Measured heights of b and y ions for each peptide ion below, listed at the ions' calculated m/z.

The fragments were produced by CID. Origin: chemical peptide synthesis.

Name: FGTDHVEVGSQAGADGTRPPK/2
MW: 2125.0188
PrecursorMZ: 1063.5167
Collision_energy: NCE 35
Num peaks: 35
341.218 6 y3
497.319 3 y4
558.231 12 b5
598.367 2 y5
655.389 96 y6
657.299 27 b6
770.416 11 y7
784.905 5 y16(2+)
786.342 29 b7
841.453 6 y8
853.434 85 y17(2+)
885.410 41 b8
893.411 7 b18(2+)
898.474 23 y9
910.948 5 y18(2+)
942.432 10 b9
961.472 4 y19(2+)
969.511 18 y10
990.464 12 b20(2+)
1029.464 7 b10
1097.570 5 y11
1157.522 11 b11
1184.602 11 y12
1228.559 20 b12
1241.623 82 y13
1285.581 5 b13
1340.692 47 y14
1356.618 8 b14
1469.734 52 y15
1471.645 100 b15
1528.666 1 b16
1568.803 20 y16
1629.714 1 b17
1705.862 2 y17
1785.815 23 b18

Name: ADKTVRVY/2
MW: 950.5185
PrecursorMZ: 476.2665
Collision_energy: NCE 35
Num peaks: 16
182.081 5 y1
187.071 3 b2
281.150 4 y2
315.166 8 b3
336.195 14 b6(2+)
383.235 88 y6(2+)
385.730 23 b7(2+)
416.214 11 b4
437.251 33 y3
440.748 19 y7(2+)
515.282 3 b5
536.319 44 y4
637.367 100 y5
671.383 7 b6
765.462 8 y6
770.452 4 b7

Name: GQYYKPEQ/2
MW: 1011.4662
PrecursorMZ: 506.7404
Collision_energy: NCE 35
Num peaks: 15
147.076 1 y1
186.087 32 b2
320.658 2 b5(2+)
349.151 26 b3
373.172 19 y3
414.200 7 y6(2+)
433.706 2 b7(2+)
478.230 2 y7(2+)
501.267 14 y4
512.214 2 b4
640.309 6 b5
664.330 49 y5
737.362 1 b6
827.393 100 y6
866.404 18 b7

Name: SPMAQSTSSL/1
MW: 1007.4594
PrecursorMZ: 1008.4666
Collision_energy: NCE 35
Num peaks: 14
306.166 4 y3
316.133 5 b3
387.170 20 b4
407.214 5 y4
494.246 8 y5
515.228 100 b5
602.260 33 b6
622.304 42 y6
693.341 54 y7
703.308 44 b7
790.340 66 b8
824.382 38 y8
877.372 79 b9
921.435 9 y9

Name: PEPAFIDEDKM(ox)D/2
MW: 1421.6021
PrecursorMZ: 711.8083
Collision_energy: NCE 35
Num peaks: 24
227.103 10 b2
281.080 5 y2
324.155 1 b3
395.193 3 b4
409.175 5 y3
514.716 2 y8(2+)
524.202 18 y4
542.261 8 b5
550.234 2 y9(2+)
571.772 2 b10(2+)
598.761 100 y10(2+)
645.290 10 b11(2+)
653.245 12 y5
655.345 14 b6
663.282 3 y11(2+)
768.272 34 y6
770.372 10 b7
881.356 27 y7
899.415 3 b8
1014.441 6 b9
1028.424 16 y8
1099.461 3 y9
1142.536 13 b10
1196.514 65 y10

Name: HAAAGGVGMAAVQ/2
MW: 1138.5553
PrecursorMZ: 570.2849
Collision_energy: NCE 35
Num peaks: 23
246.145 16 y2
280.140 1 b3
317.182 6 y3
351.178 3 b4
376.679 1 b9(2+)
388.219 10 y4
408.199 2 b5
412.198 9 b10(2+)
447.716 34 b11(2+)
465.220 2 b6
497.250 100 b12(2+)
519.260 3 y5
564.289 6 b7
576.281 3 y6
621.310 3 b8
675.349 2 y7
732.371 3 y8
752.351 15 b9
789.392 4 y9
823.388 18 b10
860.429 3 y10
894.425 47 b11
993.493 88 b12

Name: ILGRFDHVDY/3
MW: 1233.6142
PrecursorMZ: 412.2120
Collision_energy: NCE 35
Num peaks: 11
182.081 7 y1
227.175 9 b2
284.197 1 b3
297.108 5 y2
351.700 7 b6(2+)
398.169 5 y6(2+)
420.230 4 b7(2+)
469.764 8 b8(2+)
504.730 100 y8(2+)
527.277 32 b9(2+)
561.272 55 y9(2+)

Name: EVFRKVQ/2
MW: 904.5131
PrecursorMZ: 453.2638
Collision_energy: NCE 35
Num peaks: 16
147.076 65 y1
229.118 13 b2
246.145 27 y2
266.648 3 b4(2+)
330.695 23 b5(2+)
339.208 30 y5(2+)
374.240 14 y3
376.187 23 b3
380.229 55 b6(2+)
388.742 72 y6(2+)
530.341 10 y4
532.288 14 b4
660.383 58 b5
677.409 69 y5
759.451 100 b6
776.478 2 y6

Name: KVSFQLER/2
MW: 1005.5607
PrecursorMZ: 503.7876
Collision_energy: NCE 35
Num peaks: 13
175.119 5 y1
228.171 6 b2
304.162 2 y2
315.203 1 b3
417.246 5 y3
439.740 1 y7(2+)
462.271 2 b4
545.304 7 y4
692.373 11 y5
703.414 2 b6
779.405 100 y6
832.456 8 b7
878.473 59 y7

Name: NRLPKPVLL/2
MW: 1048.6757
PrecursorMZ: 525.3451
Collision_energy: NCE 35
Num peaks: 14
245.186 9 y2
271.151 6 b2
353.722 3 b6(2+)
384.235 17 b3
390.273 2 y7(2+)
403.256 33 b7(2+)
441.307 10 y4
459.798 100 b8(2+)
468.324 10 y8(2+)
481.288 4 b4
609.383 29 b5
666.455 2 y6
779.539 2 y7
805.504 9 b7

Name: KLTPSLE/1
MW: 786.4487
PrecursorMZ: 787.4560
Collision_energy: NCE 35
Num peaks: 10
242.186 3 b2
261.145 8 y2
343.234 18 b3
348.177 3 y3
440.287 1 b4
445.229 100 y4
527.319 4 b5
546.277 47 y5
640.403 51 b6
659.361 5 y6

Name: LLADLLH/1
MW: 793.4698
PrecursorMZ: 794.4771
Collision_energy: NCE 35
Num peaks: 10
227.175 2 b2
269.161 16 y2
298.213 3 b3
382.245 12 y3
413.239 34 b4
497.272 10 y4
526.324 100 b5
568.309 35 y5
639.408 84 b6
681.393 16 y6